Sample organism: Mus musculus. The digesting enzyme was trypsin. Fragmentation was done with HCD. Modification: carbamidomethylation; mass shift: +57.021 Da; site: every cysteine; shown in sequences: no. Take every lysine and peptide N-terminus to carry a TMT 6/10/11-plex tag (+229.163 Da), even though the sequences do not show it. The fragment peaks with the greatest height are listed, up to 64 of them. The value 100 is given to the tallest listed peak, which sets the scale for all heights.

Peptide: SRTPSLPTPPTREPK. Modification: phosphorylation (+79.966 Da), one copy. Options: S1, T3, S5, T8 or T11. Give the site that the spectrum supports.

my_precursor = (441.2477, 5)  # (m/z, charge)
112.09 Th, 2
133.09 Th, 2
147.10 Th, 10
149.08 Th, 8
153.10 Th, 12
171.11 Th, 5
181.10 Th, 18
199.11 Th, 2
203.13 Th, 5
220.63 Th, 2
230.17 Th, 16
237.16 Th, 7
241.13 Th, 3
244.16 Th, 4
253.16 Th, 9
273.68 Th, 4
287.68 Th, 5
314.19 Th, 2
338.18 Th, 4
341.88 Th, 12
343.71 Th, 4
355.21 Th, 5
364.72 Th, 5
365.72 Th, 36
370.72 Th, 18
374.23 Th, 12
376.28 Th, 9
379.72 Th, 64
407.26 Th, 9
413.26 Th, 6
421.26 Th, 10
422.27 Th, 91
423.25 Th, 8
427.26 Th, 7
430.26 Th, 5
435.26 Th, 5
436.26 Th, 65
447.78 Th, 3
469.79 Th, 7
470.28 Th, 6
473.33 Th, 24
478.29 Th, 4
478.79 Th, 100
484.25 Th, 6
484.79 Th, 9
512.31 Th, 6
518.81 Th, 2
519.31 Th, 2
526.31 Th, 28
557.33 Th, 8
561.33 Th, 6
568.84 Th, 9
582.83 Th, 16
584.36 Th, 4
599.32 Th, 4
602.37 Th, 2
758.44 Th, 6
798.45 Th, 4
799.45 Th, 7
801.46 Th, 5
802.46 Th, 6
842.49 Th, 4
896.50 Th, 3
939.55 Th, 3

For b(5)(2+) at 379.72, b(6)(2+) at 436.26 and b(7)(2+) at 484.79, T8 gives a match and placement on S5 gives none. Supporting ion data: y(5)(2+) at 430.26 and y(6)(2+) at 478.79. Fit: T8, not T11. The ions b(5)(2+) at 379.72, b(6)(2+) at 436.26 and b(7)(2+) at 484.79 fit T8 and not T3. The site is T8: SRTPSLPT[+79.9663]PPTREPK.

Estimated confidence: secure
Identified fragments:
mz,ion
376.28,y(1)
473.33,y(2)
602.37,y(3)
430.26,y(5)(2+)
478.79,y(6)(2+)
237.16,b(2)(2+)
287.68,b(3)(2+)
758.44,b(5)
379.72,b(5)(2+)
436.26,b(6)(2+)
484.79,b(7)(2+)
584.36,y(3)-18
842.49,y(5)-17
421.26,y(5)-18(2+)
939.55,y(6)-17
469.79,y(6)-18(2+)
470.28,y(6)-17(2+)
518.81,y(7)-17(2+)
568.84,y(8)-98(2+)
557.33,b(3)-17
370.72,b(5)-18(2+)
427.26,b(6)-18(2+)
526.31,b(8)-98(2+)
171.11,TP-28 internal
181.10,TP-18 internal
199.11,TP internal
355.21,RTP internal
484.25,PTRE internal
112.09,R-17 immonium
230.17,cleaved tag
519.31,y(7)-17(2+) 13C